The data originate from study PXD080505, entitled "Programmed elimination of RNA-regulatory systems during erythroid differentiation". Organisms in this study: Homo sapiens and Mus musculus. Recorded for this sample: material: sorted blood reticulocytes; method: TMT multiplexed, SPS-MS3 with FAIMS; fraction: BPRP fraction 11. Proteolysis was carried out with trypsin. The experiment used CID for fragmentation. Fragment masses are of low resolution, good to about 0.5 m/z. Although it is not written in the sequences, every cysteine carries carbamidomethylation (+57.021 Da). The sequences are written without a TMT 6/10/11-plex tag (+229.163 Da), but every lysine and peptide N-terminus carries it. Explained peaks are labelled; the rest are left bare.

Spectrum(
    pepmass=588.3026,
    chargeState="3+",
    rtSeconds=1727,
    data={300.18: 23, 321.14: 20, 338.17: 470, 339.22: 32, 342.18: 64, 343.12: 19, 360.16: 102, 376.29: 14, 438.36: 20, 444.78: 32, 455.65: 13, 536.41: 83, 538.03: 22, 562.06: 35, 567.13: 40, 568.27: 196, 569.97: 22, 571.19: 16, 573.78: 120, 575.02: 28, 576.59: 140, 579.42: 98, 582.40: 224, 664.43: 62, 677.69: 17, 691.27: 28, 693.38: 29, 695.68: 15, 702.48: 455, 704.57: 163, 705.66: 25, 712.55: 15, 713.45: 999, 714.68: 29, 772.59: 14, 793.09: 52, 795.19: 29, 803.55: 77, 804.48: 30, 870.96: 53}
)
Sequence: unknown
Measured neutral mass: 1761.886 Da